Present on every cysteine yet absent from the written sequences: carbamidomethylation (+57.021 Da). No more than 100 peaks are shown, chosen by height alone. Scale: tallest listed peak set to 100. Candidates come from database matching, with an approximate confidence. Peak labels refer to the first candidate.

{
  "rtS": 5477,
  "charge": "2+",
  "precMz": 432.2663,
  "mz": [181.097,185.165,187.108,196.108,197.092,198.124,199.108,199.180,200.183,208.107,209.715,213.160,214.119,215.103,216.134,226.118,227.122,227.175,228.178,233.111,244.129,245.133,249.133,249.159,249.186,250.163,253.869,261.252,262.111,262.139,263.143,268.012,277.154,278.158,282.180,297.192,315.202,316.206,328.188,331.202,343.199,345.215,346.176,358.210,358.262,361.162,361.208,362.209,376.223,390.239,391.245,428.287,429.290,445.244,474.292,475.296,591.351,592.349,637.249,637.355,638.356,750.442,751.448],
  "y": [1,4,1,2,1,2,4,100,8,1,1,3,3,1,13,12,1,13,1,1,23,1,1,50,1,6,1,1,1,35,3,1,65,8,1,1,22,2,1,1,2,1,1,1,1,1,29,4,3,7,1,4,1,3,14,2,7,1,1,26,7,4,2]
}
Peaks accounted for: 262.139 y2 +S[+27.9949]K, 361.208 y3 +V, 474.292 y4 +L, 637.355 y5 +Y, 750.442 y6 +I, 227.175 b2 +LI, 390.239 b3 +Y, 244.129 y2-H2O, 343.199 y3-H2O, 199.180 a2, 185.165 LV-CO internal, 187.108 VS[+27.9949]-CO internal, 197.092 VS[+27.9949]-H2O internal, 213.160 LV internal, 215.103 VS[+27.9949] internal, 249.159 IY-CO internal, 277.154 IY internal, 328.188 LVS[+27.9949] internal, 376.223 YLV internal, 200.183 a2 13C, 228.178 b2 13C, 245.133 y2-H2O 13C, 250.163 IY-CO internal 13C, 263.143 y2 13C, 278.158 IY internal 13C, 362.209 y3 13C, 391.245 b3 13C, 475.296 y4 13C, 638.356 y5 13C, 751.448 y6 13C
Call: LIYLVS[+27.9949]K
Estimated confidence: 0.90
PTMs: formylation on S6; Chemical formula: C42H70N8O11; Monoisotopic mass: 862.5164 Da; Explained intensity: 83%; Measured neutral mass: 862.518 Da

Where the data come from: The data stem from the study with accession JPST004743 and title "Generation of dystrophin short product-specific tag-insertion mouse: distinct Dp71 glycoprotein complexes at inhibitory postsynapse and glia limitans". Origin (species): Mus musculus. enzyme=trypsin. Instrument and fragmentation method: Q Exactive, HCD.